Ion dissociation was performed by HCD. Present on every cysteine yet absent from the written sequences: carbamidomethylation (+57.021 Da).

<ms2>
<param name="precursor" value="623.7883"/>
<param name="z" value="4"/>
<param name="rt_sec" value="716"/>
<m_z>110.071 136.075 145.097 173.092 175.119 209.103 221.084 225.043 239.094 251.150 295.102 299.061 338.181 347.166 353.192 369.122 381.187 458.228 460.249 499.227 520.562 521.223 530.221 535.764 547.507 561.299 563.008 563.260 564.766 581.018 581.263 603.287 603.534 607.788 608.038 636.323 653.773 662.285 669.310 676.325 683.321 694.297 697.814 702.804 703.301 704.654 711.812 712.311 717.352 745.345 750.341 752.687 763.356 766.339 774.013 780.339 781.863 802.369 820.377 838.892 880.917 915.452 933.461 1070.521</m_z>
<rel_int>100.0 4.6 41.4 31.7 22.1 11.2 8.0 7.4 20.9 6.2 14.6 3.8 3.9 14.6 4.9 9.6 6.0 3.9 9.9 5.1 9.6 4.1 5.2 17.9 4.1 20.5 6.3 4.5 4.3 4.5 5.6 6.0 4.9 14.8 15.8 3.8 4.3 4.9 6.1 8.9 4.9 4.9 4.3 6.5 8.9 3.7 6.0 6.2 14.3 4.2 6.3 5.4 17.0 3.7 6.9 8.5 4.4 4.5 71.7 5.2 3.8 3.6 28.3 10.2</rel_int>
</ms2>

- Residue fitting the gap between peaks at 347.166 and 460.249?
  The step is 113.083; leucine or isoleucine (L/I) has residue mass 113.084 and matches it.

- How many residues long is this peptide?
  Peptide length = 22 residues.

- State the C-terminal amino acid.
  Arginine [R].

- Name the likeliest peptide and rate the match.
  {"TAAHCKM[+15.9949]NEYTVHLGSDTLGDR": "99%"}

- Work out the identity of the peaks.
    110.071 imm. H
  820.377 y8
  145.097 a2
  173.092 b2
  933.461 y9
  175.119 y1
  561.299 y5
  535.764 y10^2
  763.356 y7
  608.038 precursor-CH4SO^4 13C
  607.788 precursor-CH4SO^4
  347.166 y3
  717.352 y13^2
  209.103 internal AH
  1070.521 y10
  460.249 y4
  520.562 b13^3
  676.325 y6
  703.301 b12-NH3^2
  780.339 b13^2
  774.013 y20^3
  702.804 b12-H2O^2
  563.008 y19^4
  750.341 y19^3
  251.150 internal HL
  712.311 b12^2 13C
  669.310 b6
  381.187 b4
  711.812 b12^2
  530.221 b9^2
  838.892 y15^2
  353.192 a4
  136.075 imm. Y
  563.260 y19^4 13C
  802.369 y8-H2O
  745.345 y7-H2O
  458.228 y9-H2O^2
  338.181 internal TVH
  704.654 y18^3
  915.452 y9-H2O